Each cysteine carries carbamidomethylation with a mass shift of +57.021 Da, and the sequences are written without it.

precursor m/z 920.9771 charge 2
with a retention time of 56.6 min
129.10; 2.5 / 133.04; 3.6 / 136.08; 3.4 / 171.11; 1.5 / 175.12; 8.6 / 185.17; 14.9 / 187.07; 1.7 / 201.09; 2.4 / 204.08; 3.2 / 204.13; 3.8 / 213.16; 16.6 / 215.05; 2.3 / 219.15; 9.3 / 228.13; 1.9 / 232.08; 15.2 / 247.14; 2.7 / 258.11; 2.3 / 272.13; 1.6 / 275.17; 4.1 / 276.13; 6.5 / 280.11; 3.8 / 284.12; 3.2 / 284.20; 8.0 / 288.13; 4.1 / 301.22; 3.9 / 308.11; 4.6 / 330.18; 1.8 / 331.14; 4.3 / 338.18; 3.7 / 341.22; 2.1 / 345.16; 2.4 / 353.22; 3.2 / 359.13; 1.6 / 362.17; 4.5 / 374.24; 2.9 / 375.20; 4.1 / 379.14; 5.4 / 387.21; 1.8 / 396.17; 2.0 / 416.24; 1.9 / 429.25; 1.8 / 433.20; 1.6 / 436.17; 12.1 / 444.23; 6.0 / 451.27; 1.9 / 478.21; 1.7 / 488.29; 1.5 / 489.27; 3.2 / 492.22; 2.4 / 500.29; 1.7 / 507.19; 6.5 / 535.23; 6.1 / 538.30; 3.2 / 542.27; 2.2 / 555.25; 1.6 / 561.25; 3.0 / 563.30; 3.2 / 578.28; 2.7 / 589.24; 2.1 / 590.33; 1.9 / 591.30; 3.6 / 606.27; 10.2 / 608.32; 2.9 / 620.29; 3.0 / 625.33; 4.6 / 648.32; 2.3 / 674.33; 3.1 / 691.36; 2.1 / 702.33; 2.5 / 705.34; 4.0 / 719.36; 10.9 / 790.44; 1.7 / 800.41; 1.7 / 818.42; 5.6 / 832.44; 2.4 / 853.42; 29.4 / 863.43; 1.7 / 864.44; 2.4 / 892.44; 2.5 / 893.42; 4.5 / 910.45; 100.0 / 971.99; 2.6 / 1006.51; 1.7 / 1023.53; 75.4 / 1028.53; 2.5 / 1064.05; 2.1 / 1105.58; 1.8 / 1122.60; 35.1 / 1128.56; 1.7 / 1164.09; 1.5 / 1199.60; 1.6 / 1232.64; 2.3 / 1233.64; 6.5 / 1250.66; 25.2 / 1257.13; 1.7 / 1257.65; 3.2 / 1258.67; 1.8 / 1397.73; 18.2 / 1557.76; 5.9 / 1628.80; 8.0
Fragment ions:
ion	m/z
y1 +R	175.12
y2 +Y	338.18
y3 +I	451.27
y4 +S	538.30
y5 +S	625.33
y7 +PM	853.42
y8 +G	910.45
y9 +I	1023.53
y10 +V	1122.60
y11 +Q	1250.66
y12 +F	1397.73
y13 +C	1557.76
y14 +A	1628.80
y15^2 +V	864.44
b2 +LV	213.16
b3 +A	284.20
b4 +C	444.23
b5 +F	591.30
b6 +Q	719.36
b7 +V	818.42
y8-H2O	892.44
y8-NH3	893.42
y9-NH3	1006.51
y11-H2O	1232.64
y11-NH3	1233.64
b6-NH3	702.33
b7-H2O	800.41
b11-NH3	1199.60
a2	185.17
a5	563.30
a6	691.36
internal VA	171.11
internal AC-CO	204.08
internal QV	228.13
internal AC	232.08
internal FQ	276.13
internal CF-CO	280.11
internal CF	308.11
internal VAC	331.14
internal QVI	341.22
internal FQV	375.20
internal ACF	379.14
internal CFQ	436.17
internal FQVI	488.29
internal CFQV	535.23
imm. C(cam)	133.04
imm. Y	136.08
Peptide: LVACFQVIGPMSSIYR (confident)
Mods: only the fixed ones; Cleavages seen: 14 of 15; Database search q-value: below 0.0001; From protein: Divalent cation tolerance protein (FRAAL2149, Q0RNT8); Protein positions: 32-47; Taxon: Frankia alni; Residues the ladder does not order: P10-M11

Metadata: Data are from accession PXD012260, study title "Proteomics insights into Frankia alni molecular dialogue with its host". The specimen is from Frankia alni ACN14a. The digest was prepared with trypsin. Instrument | Q Exactive.